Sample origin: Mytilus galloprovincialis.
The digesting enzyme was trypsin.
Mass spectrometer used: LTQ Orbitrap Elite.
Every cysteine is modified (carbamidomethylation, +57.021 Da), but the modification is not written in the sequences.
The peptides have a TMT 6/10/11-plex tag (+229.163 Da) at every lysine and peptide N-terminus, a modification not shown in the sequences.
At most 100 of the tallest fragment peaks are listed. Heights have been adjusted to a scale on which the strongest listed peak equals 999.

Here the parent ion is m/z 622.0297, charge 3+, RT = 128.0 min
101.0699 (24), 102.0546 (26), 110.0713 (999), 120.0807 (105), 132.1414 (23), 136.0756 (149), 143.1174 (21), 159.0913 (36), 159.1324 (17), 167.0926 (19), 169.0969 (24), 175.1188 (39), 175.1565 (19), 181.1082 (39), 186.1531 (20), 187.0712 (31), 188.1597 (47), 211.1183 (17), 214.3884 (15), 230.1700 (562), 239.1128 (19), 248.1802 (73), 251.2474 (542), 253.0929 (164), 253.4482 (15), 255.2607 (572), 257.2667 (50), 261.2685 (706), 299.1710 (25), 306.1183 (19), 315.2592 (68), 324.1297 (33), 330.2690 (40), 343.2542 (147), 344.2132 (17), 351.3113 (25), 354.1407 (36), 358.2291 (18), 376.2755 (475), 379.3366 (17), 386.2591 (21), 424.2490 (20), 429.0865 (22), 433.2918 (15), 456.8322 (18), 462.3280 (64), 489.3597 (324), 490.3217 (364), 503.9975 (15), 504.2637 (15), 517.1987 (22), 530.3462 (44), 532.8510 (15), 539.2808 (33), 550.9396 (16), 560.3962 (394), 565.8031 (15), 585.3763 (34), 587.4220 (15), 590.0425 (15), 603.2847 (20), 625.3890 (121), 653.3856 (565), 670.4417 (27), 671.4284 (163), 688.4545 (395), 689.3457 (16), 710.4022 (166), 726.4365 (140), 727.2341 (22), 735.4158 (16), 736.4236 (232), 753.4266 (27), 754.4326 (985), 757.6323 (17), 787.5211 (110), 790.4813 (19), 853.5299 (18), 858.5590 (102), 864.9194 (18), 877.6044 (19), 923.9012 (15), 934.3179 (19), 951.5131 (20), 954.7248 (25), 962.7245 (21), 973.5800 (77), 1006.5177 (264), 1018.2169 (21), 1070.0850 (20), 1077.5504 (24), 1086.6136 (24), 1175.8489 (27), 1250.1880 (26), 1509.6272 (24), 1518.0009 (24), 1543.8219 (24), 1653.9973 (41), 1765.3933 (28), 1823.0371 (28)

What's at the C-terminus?
K, that is, lysine.

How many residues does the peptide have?
12 residues in total.

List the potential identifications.
LFYTHDAVQALK
Estimated confidence: confident

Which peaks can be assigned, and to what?
376.2755 y1 | 489.3597 y2 | 560.3962 y3 | 688.4545 y4 | 787.5211 y5 | 858.5590 y6 | 973.5800 y7 | 343.2542 b1 | 490.3217 b2 | 653.3856 b3 | 754.4326 b4 | 1006.5177 b6 | 1077.5504 b7 | 539.2808 b7^2 | 670.4417 y4-H2O | 671.4284 y4-NH3 | 736.4236 b4-H2O | 315.2592 a1 | 462.3280 a2 | 625.3890 a3 | 726.4365 a4 | 187.0712 int DA | 211.1183 int TH-CO | 239.1128 int TH | 253.0929 int HD | 299.1710 int AVQ | 324.1297 int HDA | 354.1407 int THD | 101.0699 imm. Q | 110.0713 imm. H | 120.0807 imm. F | 136.0756 imm. Y | 230.1700 whole tag

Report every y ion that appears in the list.
y1, y2, y3, y4, y5, y6 and y7.

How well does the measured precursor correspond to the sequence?
Calculation gives m/z 622.0293, hence an error of +0.7 ppm.